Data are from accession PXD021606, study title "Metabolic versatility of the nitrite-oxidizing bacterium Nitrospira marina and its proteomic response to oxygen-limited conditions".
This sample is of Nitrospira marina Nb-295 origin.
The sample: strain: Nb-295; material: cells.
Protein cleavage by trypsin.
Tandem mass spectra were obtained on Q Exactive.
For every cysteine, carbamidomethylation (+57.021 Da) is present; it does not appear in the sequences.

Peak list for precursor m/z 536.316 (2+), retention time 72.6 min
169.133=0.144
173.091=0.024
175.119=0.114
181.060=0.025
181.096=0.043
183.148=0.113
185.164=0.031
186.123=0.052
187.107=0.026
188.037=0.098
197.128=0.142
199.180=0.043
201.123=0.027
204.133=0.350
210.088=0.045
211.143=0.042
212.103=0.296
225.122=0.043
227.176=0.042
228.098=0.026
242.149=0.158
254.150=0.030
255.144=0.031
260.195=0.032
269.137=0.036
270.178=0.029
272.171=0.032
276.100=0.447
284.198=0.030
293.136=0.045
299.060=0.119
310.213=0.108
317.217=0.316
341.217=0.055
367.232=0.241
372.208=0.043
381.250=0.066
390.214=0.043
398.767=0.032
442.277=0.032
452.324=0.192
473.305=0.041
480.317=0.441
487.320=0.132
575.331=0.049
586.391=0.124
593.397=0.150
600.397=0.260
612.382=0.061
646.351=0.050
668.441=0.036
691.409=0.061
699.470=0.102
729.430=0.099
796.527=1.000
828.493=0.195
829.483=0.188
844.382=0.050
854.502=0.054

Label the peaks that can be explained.
- y(2)+ +GK, 204.133
- y(3)+ +L, 317.217
- y(5)+ +GI, 487.320
- y(7)+ +VL, 699.470
- y(8)+ +P, 796.527
- y(8)++, 398.767
- b(3)+ +AGM(ox), 276.100
- y(2)-H2O+, 186.123
- y(2)-NH3+, 187.107
- b(3)-CH4SO+, 212.103
- b(8)-CH4SO+, 691.409
- VLG internal, 270.178
- LGI internal, 284.198
- PVL internal, 310.213
- GILG internal, 341.217
- PVLG internal, 367.232
- PVLGI internal, 480.317
- PVLGIL internal, 593.397

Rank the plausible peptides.
AGM(ox)PVLGILGK (0.99)

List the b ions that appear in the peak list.
b3.